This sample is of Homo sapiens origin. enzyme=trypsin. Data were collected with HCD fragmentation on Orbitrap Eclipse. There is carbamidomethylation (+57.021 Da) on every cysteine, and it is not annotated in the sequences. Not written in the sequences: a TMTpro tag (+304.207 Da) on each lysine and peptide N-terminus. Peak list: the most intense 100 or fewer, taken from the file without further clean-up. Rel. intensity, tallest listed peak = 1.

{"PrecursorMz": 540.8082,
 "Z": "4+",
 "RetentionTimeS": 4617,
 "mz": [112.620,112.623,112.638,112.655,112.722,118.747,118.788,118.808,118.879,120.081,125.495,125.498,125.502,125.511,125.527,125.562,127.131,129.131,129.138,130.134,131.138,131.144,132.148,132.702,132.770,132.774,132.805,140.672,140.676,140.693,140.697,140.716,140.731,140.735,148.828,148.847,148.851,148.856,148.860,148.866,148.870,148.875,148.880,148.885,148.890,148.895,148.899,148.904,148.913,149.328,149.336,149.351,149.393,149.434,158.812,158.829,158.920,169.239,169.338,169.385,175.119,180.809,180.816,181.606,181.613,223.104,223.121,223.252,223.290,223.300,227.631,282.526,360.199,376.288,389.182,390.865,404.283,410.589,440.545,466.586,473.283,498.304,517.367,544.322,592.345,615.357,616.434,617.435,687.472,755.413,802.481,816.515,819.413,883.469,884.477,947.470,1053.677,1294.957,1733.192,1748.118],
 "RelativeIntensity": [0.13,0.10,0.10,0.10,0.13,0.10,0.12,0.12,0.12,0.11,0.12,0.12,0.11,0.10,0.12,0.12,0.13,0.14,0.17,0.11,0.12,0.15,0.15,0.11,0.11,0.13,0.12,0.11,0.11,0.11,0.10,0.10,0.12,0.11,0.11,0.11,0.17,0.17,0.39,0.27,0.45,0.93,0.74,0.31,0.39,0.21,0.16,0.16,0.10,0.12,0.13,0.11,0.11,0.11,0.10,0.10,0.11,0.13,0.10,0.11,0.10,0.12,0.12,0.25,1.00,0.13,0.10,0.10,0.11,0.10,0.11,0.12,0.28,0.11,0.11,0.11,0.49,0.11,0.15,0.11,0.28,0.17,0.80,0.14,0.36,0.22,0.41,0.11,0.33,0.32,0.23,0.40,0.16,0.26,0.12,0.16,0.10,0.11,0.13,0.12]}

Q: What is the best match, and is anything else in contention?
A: {"VLVAEVNALQGM(ox)AAIGQR": 0.99}

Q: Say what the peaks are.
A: reporter ion (127.131) | reporter ion (129.131) | reporter ion (129.138) | reporter ion (130.134) | reporter ion (131.138) | reporter ion (131.144) | reporter ion (132.148) | y1 (175.119) | y3 (360.199) | a1 (376.288) | b1 (404.283) | y4 (473.283) | b2 (517.367) | y5 (544.322) | y6 (615.357) | b3 (616.434) | b3 iso1 (617.435) | b4 (687.472) | y8-CH4SO (755.413) | b5 (816.515) | y8 (819.413) | y9-CH4SO (883.469) | y9-CH4SO iso1 (884.477) | y9 (947.470)

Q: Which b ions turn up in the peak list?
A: b1, b2, b3, b4 and b5.

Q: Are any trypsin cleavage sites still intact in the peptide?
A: Zero missed sites.